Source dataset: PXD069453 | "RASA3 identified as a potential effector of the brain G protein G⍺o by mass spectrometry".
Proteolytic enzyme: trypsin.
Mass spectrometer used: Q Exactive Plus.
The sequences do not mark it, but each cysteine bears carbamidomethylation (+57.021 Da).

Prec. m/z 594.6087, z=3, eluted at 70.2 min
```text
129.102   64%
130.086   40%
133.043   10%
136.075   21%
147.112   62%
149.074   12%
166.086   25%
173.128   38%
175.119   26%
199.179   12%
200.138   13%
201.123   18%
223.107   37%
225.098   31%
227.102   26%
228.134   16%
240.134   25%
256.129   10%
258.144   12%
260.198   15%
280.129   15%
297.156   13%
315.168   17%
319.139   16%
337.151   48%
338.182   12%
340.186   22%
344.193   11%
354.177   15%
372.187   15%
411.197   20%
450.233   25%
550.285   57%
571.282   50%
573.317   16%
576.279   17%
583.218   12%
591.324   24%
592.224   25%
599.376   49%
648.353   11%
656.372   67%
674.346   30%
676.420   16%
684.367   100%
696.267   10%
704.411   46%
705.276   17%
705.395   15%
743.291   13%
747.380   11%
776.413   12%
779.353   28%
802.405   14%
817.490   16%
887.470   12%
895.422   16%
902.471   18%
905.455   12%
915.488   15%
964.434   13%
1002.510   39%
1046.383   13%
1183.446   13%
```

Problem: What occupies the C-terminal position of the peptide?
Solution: Lysine (K)

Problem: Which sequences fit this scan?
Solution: {"HSVMCQHGMDPELIK": "99%"}

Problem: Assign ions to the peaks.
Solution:
y1-H2O: 129.102
y1-NH3: 130.086
immonium C(cam): 133.043
y1: 147.112
b2: 225.098
y2: 260.198
PEL internal: 340.186
b10-H2O^2+: 583.218
b10^2+: 592.224
y5: 599.376
b12-H2O^2+: 696.267
b12^2+: 705.276
b6: 743.291
y13^2+: 779.353
y8: 902.471
b10: 1183.446

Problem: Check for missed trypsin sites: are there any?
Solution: No site was missed.

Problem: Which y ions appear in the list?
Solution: y1, y2, y5, y8 and y13.

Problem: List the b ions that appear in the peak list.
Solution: b2, b6, b10 and b12.

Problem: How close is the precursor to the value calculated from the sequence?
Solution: Expected m/z 594.6092; deviation -0.9 ppm.